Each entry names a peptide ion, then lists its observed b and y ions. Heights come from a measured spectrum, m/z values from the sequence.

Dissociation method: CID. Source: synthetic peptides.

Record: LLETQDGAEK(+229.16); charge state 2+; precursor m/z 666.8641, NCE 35
227.175	11	b2
356.218	15	b3
376.276	86	y1
438.735	3	y6²⁺
457.266	13	b4
489.259	26	y7²⁺
505.318	100	y2
553.780	49	y8²⁺
576.355	21	y3
585.324	42	b5
610.322	11	y9²⁺
633.377	73	y4
700.351	38	b6
748.404	97	y5
757.373	8	b7
828.410	27	b8
876.462	27	y6
957.452	28	b9
977.510	42	y7
1106.553	13	y8

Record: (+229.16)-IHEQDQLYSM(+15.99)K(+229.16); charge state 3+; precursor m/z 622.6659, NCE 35
262.159	2	y2²⁺
305.675	4	y3²⁺
369.211	3	b4²⁺
376.276	13	y1
387.207	7	y4²⁺
426.724	10	b5²⁺
443.749	3	y5²⁺
480.313	3	b2
490.754	68	b6²⁺
507.778	2	y6²⁺
523.311	12	y2
547.296	100	b7²⁺
565.292	2	y7²⁺
609.356	6	b3
610.343	37	y3
628.827	5	b8²⁺
629.321	2	y8²⁺
672.343	11	b9²⁺
693.842	1	y9²⁺
737.414	10	b4
745.861	5	b10²⁺
773.406	28	y4
852.441	4	b5
886.491	4	y5
980.500	4	b6
1014.549	1	y6
1093.584	4	b7

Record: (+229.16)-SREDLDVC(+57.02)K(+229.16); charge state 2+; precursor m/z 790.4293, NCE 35
317.202	2	b1
359.190	4	b4²⁺
375.704	1	y4²⁺
376.276	21	y1
415.732	2	b5²⁺
432.247	2	y5²⁺
473.303	13	b2
489.760	2	y6²⁺
522.780	2	b7²⁺
536.306	15	y2
554.281	2	y7²⁺
602.346	9	b3
632.332	6	y8²⁺
635.375	100	y3
717.373	57	b4
750.402	19	y4
830.457	9	b5
863.486	49	y5
945.484	86	b6
978.513	10	y6
1044.552	5	b7
1107.555	11	y7
1204.583	4	b8

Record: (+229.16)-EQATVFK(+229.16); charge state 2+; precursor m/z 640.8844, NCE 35
359.213	60	b1
376.276	50	y1
487.271	60	b2
523.344	100	y2
558.308	50	b3
622.413	42	y3
659.356	41	b4
723.460	64	y4
758.425	56	b5
794.497	56	y5
905.493	53	b6
922.556	50	y6

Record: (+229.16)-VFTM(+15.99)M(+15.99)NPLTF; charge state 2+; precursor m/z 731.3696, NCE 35
267.134	17	y2
329.239	6	b1
476.307	11	b2
477.271	33	y4
577.355	11	b3
591.314	11	y5
871.426	11	b5
985.468	100	b6
986.432	39	y8
1133.501	11	y9
1195.605	44	b8

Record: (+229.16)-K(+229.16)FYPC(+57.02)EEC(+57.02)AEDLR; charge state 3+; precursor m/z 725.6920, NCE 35
288.203	20	y2
294.218	1	b1²⁺
367.752	4	b2²⁺
403.230	1	y3
449.284	7	b3²⁺
532.273	1	y4
577.825	2	b5²⁺
587.428	3	b1
603.310	1	y5
639.758	3	y10²⁺
642.347	7	b6²⁺
706.868	5	b7²⁺
734.497	2	b2
763.340	2	y6
786.883	7	b8²⁺
822.402	5	b9²⁺
886.923	7	b10²⁺
892.383	2	y7
897.560	8	b3
944.437	100	b11²⁺
1000.979	2	b12²⁺
1021.425	2	y8
1278.509	7	y10

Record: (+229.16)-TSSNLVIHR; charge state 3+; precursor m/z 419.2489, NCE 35
156.593	2	y2²⁺
175.119	19	y1
213.135	18	y3²⁺
262.669	27	y4²⁺
312.178	30	y2
319.211	5	y5²⁺
331.218	2	b1
376.232	5	y6²⁺
425.262	100	y3
463.264	1	y8²⁺
505.282	8	b3
524.330	62	y4
541.314	12	b8²⁺
619.325	81	b4
637.414	5	y5
732.409	54	b5
831.477	7	b6
944.561	1	b7

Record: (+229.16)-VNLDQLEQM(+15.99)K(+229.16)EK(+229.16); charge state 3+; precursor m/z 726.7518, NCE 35
329.239	16	b1
376.276	26	y1
431.792	7	y3²⁺
443.282	9	b2
505.318	17	y2
556.366	11	b3
569.339	28	y5²⁺
633.860	10	y6²⁺
671.393	100	b4
690.402	9	y7²⁺
754.431	62	y8²⁺
799.451	20	b5
811.945	15	y9²⁺
837.468	11	b10²⁺
862.576	9	y3
868.487	9	y10²⁺
901.990	37	b11²⁺
912.535	13	b6
925.508	33	y11²⁺
1009.612	5	y4
1041.578	35	b7
1137.670	2	y5
1169.636	8	b8
1266.713	1	y6
1316.672	2	b9

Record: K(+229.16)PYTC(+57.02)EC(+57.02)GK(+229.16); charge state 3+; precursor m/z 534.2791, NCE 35
188.642	1	y1²⁺
217.152	2	y2²⁺
228.163	1	b2²⁺
297.168	15	y3²⁺
309.694	1	b3²⁺
360.218	13	b4²⁺
361.689	15	y4²⁺
376.276	29	y1
433.297	89	y2
440.233	26	b5²⁺
441.704	32	y5²⁺
455.318	31	b2
492.228	42	y6²⁺
504.755	100	b6²⁺
573.760	11	y7²⁺
584.770	77	b7²⁺
593.328	74	y3
613.281	16	b8²⁺
618.381	32	b3
622.286	8	y8²⁺
719.429	19	b4
722.370	38	y4
879.460	6	b5
882.401	6	y5
983.449	1	y6
1008.502	7	b6
1146.512	1	y7

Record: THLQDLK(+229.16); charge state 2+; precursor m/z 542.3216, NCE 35
239.114	69	b2
240.632	6	b4²⁺
352.198	52	b3
354.687	2	b6²⁺
376.276	41	y1
423.268	5	y5²⁺
480.257	24	b4
489.360	44	y2
491.798	41	y6²⁺
595.283	24	b5
604.387	42	y3
708.367	24	b6
732.445	68	y4
845.529	100	y5

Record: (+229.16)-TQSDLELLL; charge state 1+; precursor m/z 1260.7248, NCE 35
459.276	7	b2
546.308	7	b3
661.335	83	b4
774.419	30	b5
903.462	100	b6
1016.546	97	b7
1129.630	80	b8

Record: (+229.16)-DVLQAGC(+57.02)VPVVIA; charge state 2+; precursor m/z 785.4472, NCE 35
302.207	2	y3
345.197	7	b1
498.329	27	y5
557.350	3	b3
597.397	7	y6
685.408	15	b4
756.445	7	b5
757.428	5	y7
813.467	2	b6
814.449	5	y8
885.486	3	y9
973.497	13	b7
1013.545	3	y10
1072.566	100	b8
1225.697	7	y12
1268.687	10	b10
1367.755	7	b11

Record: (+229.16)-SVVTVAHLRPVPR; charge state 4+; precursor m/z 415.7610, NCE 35
175.119	1	y1
272.172	1	y2
292.184	9	y7³⁺
312.701	2	y5²⁺
315.863	10	y8³⁺
317.202	16	b1
348.886	24	y9³⁺
369.243	10	y6²⁺
371.240	1	y3
382.568	32	y10³⁺
398.250	17	b9³⁺
437.772	40	y7²⁺
448.614	1	y12³⁺
462.279	3	b7²⁺
463.624	2	b11³⁺
468.293	7	y4
473.291	98	y8²⁺
495.975	2	b12³⁺
515.339	27	b3
518.821	1	b8²⁺
522.825	60	y9²⁺
573.349	100	y10²⁺
596.872	1	b9²⁺
616.387	13	b4
622.883	2	y11²⁺
715.455	3	b5
786.492	1	b6